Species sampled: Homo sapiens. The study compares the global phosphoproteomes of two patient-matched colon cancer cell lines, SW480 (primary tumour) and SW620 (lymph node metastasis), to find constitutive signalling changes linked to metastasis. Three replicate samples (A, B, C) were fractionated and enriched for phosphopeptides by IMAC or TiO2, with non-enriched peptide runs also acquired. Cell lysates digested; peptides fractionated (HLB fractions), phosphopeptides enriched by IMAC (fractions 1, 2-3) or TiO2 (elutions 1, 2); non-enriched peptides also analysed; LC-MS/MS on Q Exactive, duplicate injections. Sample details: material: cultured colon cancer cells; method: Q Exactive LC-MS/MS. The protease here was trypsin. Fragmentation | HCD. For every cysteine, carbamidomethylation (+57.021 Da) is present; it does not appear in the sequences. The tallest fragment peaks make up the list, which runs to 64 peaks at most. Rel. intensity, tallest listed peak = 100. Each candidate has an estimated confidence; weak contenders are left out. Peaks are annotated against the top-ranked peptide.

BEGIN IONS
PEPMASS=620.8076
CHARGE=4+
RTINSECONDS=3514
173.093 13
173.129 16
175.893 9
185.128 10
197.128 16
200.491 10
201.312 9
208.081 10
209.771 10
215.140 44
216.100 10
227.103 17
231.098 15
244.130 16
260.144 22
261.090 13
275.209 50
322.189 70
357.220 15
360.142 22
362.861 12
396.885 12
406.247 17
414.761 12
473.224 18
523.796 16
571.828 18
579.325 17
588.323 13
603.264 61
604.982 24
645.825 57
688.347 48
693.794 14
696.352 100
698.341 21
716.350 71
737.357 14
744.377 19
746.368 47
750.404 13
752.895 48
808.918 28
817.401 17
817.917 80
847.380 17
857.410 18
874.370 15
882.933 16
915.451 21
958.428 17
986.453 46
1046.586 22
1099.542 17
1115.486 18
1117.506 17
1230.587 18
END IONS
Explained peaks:
275.209  y2 +KK
406.247  y3 +M
1046.586  y8
523.796  y8++
588.323  y9++ +E
645.825  y10++ +D
696.352  y11++ +T
752.895  y12++ +L
817.401  y13++ +E
882.933  y14++ +M
746.368  y18+++
244.130  b2 +DK
173.093  b3++ +T
603.264  b5 +EE
716.350  b6 +L
847.380  b7 +M
744.377  y12-NH3++
227.103  b2-NH3
698.341  b6-H2O
958.428  b8-H2O
197.128  internal-LT-H2O
215.140  internal-LT
231.098  internal-TE
260.144  internal-MK
261.090  internal-ME
360.142  internal-TEE
473.224  internal-TEEL
Matches:
#1 DKTEELMELTDEQRNELMKK	99%
Mods: none; Formula: C102H174N28O39S2; Calculated monoisotopic mass: 2479.1934 Da; Mass error: +3.2 ppm; Explained intensity: 56%; Bonds covered: 12 of 19; Protein match: Ubiquitin carboxyl-terminal hydrolase 47 (USP47, Q96K76); Location: 1319-1338; Organism: Homo sapiens; Precursor neutral mass: 2479.201 Da; Stretches of unproven order: D1-K2, Q13-L17